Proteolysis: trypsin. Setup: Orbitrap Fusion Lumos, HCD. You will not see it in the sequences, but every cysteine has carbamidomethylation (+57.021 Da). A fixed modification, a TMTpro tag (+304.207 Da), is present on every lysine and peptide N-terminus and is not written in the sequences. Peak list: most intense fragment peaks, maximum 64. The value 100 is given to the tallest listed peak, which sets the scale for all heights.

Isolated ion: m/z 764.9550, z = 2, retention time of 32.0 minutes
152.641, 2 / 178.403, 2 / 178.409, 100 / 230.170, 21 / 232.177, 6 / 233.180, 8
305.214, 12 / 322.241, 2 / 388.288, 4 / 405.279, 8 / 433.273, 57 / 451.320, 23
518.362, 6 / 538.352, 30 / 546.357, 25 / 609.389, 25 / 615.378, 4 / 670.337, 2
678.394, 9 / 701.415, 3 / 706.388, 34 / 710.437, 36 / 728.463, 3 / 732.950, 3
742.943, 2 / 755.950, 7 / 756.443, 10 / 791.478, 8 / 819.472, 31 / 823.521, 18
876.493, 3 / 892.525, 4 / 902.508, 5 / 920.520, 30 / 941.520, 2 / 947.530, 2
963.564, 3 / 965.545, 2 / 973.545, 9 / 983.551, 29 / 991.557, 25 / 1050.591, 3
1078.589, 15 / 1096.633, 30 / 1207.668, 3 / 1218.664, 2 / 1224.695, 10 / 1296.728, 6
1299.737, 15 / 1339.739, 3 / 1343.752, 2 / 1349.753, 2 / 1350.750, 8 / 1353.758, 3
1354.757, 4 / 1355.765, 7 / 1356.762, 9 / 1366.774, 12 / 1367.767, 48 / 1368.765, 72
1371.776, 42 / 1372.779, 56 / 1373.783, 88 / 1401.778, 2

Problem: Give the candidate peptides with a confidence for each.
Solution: QLCLTASK
Assignment confidence: near certain

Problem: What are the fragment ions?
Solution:
451.320 → y1
538.352 → y2
609.389 → y3
710.437 → y4
823.521 → y5
983.551 → y6
1096.633 → y7
433.273 → b1
546.357 → b2
706.388 → b3
819.472 → b4
920.520 → b5
991.557 → b6
1078.589 → b7
965.545 → y6-H2O
902.508 → b5-H2O
973.545 → b6-H2O
405.279 → a1
518.362 → a2
678.394 → a3
791.478 → a4
892.525 → a5
963.564 → a6
1050.591 → a7
755.950 → precursor-H2O^2
756.443 → precursor-NH3^2
305.214 → intact tag

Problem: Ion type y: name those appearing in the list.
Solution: y1, y2, y3, y4, y5, y6 and y7.

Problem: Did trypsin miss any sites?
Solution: None present.

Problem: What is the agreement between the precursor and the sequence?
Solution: Taking 764.9543 as the calculated m/z, the error equals +0.9 ppm.